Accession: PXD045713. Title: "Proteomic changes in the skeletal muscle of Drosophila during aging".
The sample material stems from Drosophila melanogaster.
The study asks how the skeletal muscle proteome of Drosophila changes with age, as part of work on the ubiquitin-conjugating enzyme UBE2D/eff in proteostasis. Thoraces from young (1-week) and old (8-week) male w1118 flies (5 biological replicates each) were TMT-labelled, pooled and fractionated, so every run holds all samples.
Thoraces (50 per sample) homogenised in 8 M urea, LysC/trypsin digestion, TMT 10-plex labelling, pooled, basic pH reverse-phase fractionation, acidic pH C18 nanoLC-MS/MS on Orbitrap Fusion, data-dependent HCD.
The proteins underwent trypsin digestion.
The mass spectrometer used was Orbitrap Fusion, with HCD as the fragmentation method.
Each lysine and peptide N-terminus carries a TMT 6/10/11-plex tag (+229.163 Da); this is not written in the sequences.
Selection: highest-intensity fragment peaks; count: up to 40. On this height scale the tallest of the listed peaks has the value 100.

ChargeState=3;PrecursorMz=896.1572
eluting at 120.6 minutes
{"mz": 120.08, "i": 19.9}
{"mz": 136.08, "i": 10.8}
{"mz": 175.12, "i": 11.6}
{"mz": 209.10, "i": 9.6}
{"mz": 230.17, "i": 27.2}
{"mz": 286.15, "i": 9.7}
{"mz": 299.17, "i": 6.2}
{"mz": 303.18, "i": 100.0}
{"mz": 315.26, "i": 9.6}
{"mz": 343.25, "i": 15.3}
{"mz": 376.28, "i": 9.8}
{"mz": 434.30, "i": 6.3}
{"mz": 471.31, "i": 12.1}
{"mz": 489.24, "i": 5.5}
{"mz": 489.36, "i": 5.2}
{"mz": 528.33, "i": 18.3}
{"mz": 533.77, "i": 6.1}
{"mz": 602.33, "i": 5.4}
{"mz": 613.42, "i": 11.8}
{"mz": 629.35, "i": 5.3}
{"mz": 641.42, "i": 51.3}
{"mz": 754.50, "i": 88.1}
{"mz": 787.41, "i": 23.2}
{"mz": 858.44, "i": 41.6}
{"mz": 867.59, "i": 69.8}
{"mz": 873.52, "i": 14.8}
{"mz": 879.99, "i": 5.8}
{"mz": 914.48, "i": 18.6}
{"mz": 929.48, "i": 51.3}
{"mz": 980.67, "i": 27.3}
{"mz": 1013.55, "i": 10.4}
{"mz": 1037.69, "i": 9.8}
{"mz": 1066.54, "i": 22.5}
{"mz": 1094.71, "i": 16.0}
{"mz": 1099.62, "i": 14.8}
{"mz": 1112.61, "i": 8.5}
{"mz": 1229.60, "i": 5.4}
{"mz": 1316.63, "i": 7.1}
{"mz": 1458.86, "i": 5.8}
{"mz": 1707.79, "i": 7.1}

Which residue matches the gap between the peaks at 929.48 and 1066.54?
Gap 137.06: histidine (H), residue mass 137.06.

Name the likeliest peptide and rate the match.
IQGLLIIGGFESYHAAGQIADQR
Chance of being right: 99%

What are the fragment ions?
  120.08 immonium F
  136.08 immonium Y
  175.12 y(1)+
  209.10 int. HA
  230.17 whole tag
  286.15 y(2)-NH3+
  299.17 int. QGL
  303.18 y(2)+
  315.26 a(1)+
  343.25 b(1)+
  471.31 b(2)+
  489.24 y(4)+
  528.33 b(3)+
  533.77 y(10)++
  602.33 y(5)+
  613.42 a(4)+
  641.42 b(4)+
  754.50 b(5)+
  787.41 y(7)+
  858.44 y(8)+
  867.59 b(6)+
  929.48 y(9)+
  980.67 b(7)+
  1037.69 b(8)+
  1066.54 y(10)+
  1094.71 b(9)+
  1099.62 b(19)++
  1229.60 y(11)+
  1316.63 y(12)+